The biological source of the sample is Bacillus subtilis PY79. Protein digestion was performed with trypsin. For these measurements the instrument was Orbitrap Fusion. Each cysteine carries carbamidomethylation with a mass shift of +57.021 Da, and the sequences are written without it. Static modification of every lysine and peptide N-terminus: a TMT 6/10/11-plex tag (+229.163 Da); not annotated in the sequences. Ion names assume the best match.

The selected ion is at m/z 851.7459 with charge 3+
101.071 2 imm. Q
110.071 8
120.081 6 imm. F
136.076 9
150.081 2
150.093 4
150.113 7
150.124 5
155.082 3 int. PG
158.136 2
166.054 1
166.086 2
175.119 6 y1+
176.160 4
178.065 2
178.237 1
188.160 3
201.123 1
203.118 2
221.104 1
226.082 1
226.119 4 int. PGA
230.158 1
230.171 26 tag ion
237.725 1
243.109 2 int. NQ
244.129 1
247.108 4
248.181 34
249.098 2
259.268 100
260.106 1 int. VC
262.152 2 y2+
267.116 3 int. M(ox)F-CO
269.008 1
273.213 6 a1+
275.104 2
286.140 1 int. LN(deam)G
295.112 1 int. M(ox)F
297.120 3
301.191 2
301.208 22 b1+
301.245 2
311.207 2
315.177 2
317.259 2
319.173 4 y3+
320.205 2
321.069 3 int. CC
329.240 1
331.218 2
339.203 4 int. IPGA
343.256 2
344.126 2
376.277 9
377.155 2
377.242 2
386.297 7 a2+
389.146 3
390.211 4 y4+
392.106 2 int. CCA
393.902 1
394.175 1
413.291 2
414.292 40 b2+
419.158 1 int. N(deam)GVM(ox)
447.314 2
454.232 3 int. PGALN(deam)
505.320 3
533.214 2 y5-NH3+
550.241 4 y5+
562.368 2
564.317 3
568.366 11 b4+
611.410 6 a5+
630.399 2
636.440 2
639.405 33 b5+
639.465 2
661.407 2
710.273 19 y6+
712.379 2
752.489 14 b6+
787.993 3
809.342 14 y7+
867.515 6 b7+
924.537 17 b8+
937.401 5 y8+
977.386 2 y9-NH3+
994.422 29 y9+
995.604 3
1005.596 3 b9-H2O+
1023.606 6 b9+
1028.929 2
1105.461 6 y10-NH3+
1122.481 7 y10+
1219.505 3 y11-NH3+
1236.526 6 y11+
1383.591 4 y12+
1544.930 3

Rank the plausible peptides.
AIPGALN(deam)GVM(ox)FNQGQVCCAGSR - 0.99

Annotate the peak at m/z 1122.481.
The peak at m/z 1122.481 is the ion y10+, which here means the last 10 residues (QGQVCCAGSR), charge 1+.

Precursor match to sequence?
The calculated m/z comes out at 851.7452, for an error of +0.9 ppm.

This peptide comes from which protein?
Putative aldehyde dehydrogenase DhaS (dhaS, O34660), residues 284 to 305.

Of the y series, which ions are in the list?
y1, y2, y3, y4, y5, y6, y7, y8, y9, y10, y11 and y12.